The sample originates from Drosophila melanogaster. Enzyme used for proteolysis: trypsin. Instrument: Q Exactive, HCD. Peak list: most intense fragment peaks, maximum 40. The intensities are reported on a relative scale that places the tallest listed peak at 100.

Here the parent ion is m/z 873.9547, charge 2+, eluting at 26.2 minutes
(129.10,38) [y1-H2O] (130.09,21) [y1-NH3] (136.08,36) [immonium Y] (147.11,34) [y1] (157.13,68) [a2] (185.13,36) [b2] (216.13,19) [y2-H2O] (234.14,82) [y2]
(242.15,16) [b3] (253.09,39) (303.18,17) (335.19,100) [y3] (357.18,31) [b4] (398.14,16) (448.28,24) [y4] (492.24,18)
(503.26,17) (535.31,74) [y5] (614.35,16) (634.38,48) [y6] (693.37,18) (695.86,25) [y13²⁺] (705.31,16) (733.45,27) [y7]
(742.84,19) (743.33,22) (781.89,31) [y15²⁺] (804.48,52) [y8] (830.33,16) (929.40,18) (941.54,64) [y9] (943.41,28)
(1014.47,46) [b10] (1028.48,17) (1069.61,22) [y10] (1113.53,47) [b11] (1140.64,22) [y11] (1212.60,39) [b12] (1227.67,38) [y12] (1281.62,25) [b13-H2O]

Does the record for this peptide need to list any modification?
Negative.

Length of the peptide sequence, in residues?
Its length is 17 residues.

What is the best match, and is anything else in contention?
{"ALGDYSAQHAVVSITSK": "99%"}

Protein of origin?
Apolipophorins (apolpp, Q9V496), residues 1648 to 1664.